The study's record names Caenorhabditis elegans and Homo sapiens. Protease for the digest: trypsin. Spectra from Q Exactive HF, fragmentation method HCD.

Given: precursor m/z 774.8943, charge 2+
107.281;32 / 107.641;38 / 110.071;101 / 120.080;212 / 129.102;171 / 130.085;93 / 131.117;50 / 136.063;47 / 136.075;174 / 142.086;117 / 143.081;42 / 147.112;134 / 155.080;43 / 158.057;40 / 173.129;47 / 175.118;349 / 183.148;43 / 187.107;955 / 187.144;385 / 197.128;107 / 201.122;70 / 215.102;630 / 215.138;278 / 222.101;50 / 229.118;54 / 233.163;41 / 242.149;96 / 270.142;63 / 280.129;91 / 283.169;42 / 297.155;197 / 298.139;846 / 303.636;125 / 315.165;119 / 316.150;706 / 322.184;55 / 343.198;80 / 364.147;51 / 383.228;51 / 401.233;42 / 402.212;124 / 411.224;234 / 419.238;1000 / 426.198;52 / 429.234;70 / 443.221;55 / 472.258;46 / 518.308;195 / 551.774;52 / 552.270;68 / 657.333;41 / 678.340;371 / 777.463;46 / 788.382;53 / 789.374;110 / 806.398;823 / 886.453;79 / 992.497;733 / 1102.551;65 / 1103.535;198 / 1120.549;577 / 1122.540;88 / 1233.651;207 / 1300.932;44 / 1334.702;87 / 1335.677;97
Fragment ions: 419.238: y(3), 187.107: a(2), 298.139: b(3)-H2O, 806.398: y(6), 992.497: y(7), 316.150: b(3), 215.102: b(2), 1120.549: y(8), 187.144: internal-TL-CO, 678.340: y(5), 175.118: y(1), 215.138: internal-TL, 411.224: b(4)-H2O, 120.080: imm F, 1233.651: y(9), 1103.535: y(8)-NH3, 518.308: y(4), 402.212: y(3)-NH3, 315.165: internal-QK[Carboxymethyl], 789.374: y(6)-NH3, 197.128: internal-VP, 242.149: internal-LQ, 1334.702: y(10), 343.198: internal-TLQ, 201.122: internal-VT, 429.234: b(4), 552.270: y(8)-NH3++, 443.221: internal-QK[Carboxymethyl]Q, 322.184: y(2), 173.129: internal-VT-CO
Sequence: DVTLQK[Carboxymethyl]QC[Carbamidomethyl]VPFR
Confidence: medium, 75%
Measured neutral mass: 1547.774 Da